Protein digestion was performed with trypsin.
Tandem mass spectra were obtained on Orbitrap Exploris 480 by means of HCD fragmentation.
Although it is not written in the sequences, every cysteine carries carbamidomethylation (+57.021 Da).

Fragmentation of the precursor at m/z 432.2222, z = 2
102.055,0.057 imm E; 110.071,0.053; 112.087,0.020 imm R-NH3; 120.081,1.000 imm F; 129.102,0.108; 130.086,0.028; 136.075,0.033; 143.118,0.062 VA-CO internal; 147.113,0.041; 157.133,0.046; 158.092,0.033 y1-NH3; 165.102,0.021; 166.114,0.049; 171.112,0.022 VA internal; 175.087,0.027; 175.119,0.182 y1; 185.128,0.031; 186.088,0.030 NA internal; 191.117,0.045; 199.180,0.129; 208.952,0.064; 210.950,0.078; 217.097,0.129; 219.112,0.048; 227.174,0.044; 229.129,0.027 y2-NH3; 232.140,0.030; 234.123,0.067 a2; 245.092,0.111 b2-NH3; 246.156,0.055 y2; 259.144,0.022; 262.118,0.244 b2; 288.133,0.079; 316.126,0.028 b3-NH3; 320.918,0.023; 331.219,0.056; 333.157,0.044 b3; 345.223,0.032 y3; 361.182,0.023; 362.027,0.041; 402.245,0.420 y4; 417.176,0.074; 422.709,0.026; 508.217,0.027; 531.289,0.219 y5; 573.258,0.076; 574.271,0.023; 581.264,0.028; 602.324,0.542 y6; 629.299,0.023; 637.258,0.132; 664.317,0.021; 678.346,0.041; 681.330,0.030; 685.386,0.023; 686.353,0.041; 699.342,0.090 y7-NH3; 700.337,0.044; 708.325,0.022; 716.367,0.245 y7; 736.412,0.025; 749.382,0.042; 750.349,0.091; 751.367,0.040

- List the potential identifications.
  FNAEGVAR (prob. 99%)

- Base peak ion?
  The ion imm F accounts for m/z 120.081: the immonium ion of phenylalanine.

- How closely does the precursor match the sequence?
  The computed m/z is 432.2221; the error is therefore +0.2 ppm.

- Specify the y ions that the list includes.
  y1, y2, y3, y4, y5, y6 and y7.